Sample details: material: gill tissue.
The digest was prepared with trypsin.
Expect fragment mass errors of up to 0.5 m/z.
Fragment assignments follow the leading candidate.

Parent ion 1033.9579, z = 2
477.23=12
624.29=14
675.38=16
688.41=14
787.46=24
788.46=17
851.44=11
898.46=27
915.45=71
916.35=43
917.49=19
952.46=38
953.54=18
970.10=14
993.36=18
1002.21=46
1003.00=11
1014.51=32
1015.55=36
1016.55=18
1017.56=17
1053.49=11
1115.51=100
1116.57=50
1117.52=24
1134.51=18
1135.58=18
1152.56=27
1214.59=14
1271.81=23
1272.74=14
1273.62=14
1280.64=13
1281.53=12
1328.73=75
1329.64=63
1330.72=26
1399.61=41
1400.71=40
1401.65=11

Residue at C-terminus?
Lysine, symbol K.

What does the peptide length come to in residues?
The peptide has 18 residues.

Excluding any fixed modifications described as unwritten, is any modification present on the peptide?
Yes, it has oxidation on M2 and oxidation on M14.

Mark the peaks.
y4 = 477.23, y5 +M[Oxidation] = 624.29, y6 +Y = 787.46, y7 +Q = 915.45, y8 +V = 1014.51, y9 +T = 1115.51, y10 +V = 1214.59, y12 +GG = 1328.73, y13 +A = 1399.61, b9 = 952.46, b10 +T = 1053.49, b11 +V = 1152.56, b12 +Q = 1280.64, y7-NH3 = 898.46, b11-H2O = 1134.51, y7 13C = 916.35, b9 13C = 953.54, y9 13C = 1116.57, b12 13C = 1281.53, y12 13C = 1329.64, y13 13C = 1400.71

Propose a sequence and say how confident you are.
LM[Oxidation]DEYAGGVTVQYM[Oxidation]TNDK, probability 0.99